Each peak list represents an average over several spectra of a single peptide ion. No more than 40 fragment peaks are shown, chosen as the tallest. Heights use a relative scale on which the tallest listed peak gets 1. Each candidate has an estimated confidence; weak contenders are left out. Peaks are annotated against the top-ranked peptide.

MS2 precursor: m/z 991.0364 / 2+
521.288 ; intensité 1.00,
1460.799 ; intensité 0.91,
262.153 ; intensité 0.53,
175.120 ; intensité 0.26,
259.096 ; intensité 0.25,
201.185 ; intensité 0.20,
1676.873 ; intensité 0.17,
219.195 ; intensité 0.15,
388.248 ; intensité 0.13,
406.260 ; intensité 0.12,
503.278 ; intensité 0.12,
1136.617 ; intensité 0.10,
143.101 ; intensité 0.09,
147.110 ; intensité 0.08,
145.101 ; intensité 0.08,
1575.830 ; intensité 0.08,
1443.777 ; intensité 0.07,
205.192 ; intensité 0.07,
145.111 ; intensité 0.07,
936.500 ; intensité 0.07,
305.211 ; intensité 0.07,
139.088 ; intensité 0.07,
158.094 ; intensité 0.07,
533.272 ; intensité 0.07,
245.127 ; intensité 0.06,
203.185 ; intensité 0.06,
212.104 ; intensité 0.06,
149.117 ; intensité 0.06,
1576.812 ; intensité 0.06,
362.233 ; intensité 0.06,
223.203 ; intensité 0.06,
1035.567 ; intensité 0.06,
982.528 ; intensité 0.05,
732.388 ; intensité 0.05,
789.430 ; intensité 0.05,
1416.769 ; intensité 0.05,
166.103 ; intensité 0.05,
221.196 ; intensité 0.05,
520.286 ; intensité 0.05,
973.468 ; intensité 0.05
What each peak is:
- 158.094: y(1)-NH3
- 175.120: y(1)
- 212.104: int PN
- 245.127: y(2)-NH3
- 262.153: y(2)
- 305.211: tag ion
- 406.260: b(1)
- 503.278: b(2)-H2O
- 521.288: b(2)
- 732.388: b(4)
- 789.430: y(7)
- 936.500: y(8)
- 982.528: precursor-NH3++
- 1035.567: y(9)
- 1136.617: y(10)
- 1443.777: y(13)-NH3
- 1460.799: y(13)
- 1575.830: y(14)
- 1576.812: y(14) isotope
Ranking:
#1 (itraq8)-TDPNLTVFNNVVTSR (99%)
Modified residues: an iTRAQ 8-plex tag on the N-terminus
Chemical formula: C79[13C]7H141N24[15N]O28
Matched intensity: 67%
Cleavages seen: 9 of 14
Source protein: Phosphoethanolamine transferase EptC (eptC, P0CB39)
Residues: 271-285
Residues whose order the peaks leave open: P3-N4, N9-T13

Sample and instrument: In terms of species, the sample is from Escherichia coli. Fragmentation type: HCD.